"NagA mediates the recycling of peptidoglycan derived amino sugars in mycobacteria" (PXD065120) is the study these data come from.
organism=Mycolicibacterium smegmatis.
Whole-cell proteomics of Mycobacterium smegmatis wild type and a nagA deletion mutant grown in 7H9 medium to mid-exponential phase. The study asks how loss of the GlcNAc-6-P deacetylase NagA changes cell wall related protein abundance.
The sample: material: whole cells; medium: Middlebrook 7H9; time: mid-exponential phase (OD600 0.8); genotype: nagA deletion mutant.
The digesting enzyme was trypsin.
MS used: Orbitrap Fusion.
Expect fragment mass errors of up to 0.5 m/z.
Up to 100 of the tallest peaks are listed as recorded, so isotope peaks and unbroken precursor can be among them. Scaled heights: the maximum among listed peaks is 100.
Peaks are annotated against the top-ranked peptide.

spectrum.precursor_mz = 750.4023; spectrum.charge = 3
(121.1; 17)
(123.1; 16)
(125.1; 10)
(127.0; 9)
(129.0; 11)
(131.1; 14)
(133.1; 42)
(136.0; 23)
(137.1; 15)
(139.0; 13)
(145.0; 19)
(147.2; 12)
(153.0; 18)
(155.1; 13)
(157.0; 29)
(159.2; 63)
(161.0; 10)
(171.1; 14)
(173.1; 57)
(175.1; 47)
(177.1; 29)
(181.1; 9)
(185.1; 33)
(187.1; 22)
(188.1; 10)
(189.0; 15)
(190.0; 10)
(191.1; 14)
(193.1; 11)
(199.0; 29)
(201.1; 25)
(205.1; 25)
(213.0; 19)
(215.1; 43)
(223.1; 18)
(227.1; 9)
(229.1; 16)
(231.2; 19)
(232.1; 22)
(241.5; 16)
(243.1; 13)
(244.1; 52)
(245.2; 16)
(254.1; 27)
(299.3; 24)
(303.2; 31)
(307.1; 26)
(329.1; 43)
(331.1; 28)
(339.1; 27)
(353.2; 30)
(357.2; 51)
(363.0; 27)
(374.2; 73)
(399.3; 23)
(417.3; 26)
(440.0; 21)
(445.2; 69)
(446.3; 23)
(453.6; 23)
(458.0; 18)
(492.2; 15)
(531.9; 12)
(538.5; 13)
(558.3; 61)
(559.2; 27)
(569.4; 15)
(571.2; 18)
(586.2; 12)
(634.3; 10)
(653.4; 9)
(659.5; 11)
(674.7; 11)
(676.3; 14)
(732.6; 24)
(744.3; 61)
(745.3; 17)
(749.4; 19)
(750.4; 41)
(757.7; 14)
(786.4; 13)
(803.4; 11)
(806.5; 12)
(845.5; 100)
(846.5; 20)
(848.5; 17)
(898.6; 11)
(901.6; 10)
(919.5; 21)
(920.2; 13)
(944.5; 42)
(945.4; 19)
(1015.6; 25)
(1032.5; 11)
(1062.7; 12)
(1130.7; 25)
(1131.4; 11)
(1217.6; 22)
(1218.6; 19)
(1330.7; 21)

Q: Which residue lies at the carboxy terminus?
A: R = arginine.

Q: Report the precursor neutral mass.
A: The calculation (m/z − 1.00728) × 3 returns 2248.185 Da.

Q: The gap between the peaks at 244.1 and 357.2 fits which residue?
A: The observed gap, 113.1, agrees with the residue mass of leucine or isoleucine (L/I), 113.1.

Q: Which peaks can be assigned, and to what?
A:
175.1 y1 +R
232.1 y2 +G
303.2 y3 +A
374.2 y4 +A
445.2 y5 +A
223.1 y5++
558.3 y6 +L
744.3 y7 +W
845.5 y8 +T
944.5 y9 +V
1015.6 y10 +A
1217.6 y12 +SD
1330.7 y13 +L
173.1 b2 +TA
244.1 b3 +A
357.2 b4 +I
848.5 b9
919.5 b10 +A
653.4 b14++
215.1 y2-NH3
155.1 b2-H2O
145.0 a2
136.0 imm. Y
159.2 imm. W
446.3 y5 isotope
559.2 y6 isotope
745.3 y7 isotope
945.4 y9 isotope
1218.6 y12 isotope

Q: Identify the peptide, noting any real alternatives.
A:
#1 TAAITGAYVALSDAVTWLAAAGR (confident, 99%)

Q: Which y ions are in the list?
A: y1, y2, y3, y4, y5, y6, y7, y8, y9, y10, y12 and y13.